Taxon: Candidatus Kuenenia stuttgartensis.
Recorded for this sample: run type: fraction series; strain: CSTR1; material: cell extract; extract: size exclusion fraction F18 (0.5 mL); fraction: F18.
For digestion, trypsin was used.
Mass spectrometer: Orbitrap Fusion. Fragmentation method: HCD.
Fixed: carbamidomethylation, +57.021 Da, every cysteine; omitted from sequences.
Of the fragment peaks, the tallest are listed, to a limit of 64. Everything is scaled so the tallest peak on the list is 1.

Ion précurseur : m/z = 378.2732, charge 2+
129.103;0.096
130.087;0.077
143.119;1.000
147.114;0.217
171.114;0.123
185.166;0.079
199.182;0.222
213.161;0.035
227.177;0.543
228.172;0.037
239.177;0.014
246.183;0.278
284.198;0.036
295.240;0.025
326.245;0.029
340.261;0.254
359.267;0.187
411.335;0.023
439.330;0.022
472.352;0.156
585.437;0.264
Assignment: GILLLVK 99%
Molecular formula: C37H70N8O8; Backbone bonds with an ion: 5 of 6; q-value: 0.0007; Organism: Kuenenia stuttgartiensis; Residues the ladder does not order: G1-I2
Fragment annotation: 147.11: y1, 246.18: y2, 359.27: y3, 472.35: y4, 585.44: y5, 171.11: b2, 284.20: b3, 129.10: y1-H2O, 130.09: y1-NH3, 228.17: y2-H2O, 143.12: a2, 185.17: int. LV-CO, 199.18: int. IL-CO, 213.16: int. LV, 227.18: int. IL, 326.25: int. LLV, 340.26: int. ILL, 439.33: int. LLLV